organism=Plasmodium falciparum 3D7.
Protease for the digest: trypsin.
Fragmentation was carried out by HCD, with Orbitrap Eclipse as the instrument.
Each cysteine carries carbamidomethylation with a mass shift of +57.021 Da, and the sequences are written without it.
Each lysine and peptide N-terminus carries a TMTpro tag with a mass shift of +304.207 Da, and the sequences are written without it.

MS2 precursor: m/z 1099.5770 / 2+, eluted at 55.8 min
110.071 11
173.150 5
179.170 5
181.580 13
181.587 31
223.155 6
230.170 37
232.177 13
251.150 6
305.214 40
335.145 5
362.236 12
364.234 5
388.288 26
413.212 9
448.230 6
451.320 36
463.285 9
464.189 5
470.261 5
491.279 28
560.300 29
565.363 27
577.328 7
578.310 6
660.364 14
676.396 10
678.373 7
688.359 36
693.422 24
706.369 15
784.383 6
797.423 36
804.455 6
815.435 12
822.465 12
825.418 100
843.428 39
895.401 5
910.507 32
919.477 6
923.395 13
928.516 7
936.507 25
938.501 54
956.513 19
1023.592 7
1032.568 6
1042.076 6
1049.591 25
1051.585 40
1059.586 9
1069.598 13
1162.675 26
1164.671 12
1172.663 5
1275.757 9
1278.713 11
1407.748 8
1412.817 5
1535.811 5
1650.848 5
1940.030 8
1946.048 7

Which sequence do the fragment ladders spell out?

Precursor at m/z 1099.5770 and 2+, hence neutral mass 2197.139 Da.

Series: y; read from: C-terminus; start: water plus a proton (19.018):
y1 451.320: +432.302 = K(+304.21)
y2 565.363: +114.043 = N
y3 693.422: +128.059 = Q
y4 822.465: +129.043 = E
y5 936.507: +114.042 = N
y6 1049.591: +113.084 = L/I
y7 1162.675: +113.084 = L/I
y8 1275.757: +113.082 = L/I
y9 1412.817: +137.060 = H
The whole peptide (MH+) lies 785.33 above the last y ion, matching unidentified residues

b ions in order from the N-terminus, measured from a proton (1.007):
b1 362.236: +361.229 = G with the terminal +304.21
b2 491.279: +129.043 = E
b? 923.395: +432.116 = unidentified residues

The complement of y 1412.817 lies 295.06 from b 491.279: unidentified residues

From these steps alone: GE(295.06 Da)HLLLNEQNK. Read L as L or I.

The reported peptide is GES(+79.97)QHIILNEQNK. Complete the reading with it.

The gap of 295.06 is S(+79.97)Q, calculated 295.057.
Calculated mass 2197.139 Da; observed 2197.139 Da.

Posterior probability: 0.99
Assigned peaks: 110.07 immonium H, 223.16 internal HI-CO, 251.15 internal HI, 305.21 intact tag, 362.24 b1, 364.23 internal HII, 451.32 y1, 463.29 a2, 470.26 internal ILNE, 491.28 b2, 560.30 b3-H3PO4, 565.36 y2, 676.40 y3-NH3, 688.36 b4-H3PO4, 693.42 y3, 804.46 y4-H2O, 822.47 y4, 825.42 b5-H3PO4, 895.40 a5, 919.48 y5-NH3, 923.40 b5, 936.51 y5, 938.50 b6-H3PO4, 1032.57 y6-NH3, 1049.59 y6, 1051.59 b7-H3PO4, 1162.68 y7, 1164.67 b8-H3PO4, 1275.76 y8, 1278.71 b9-H3PO4, 1407.75 b10-H3PO4, 1412.82 y9, 1535.81 b11-H3PO4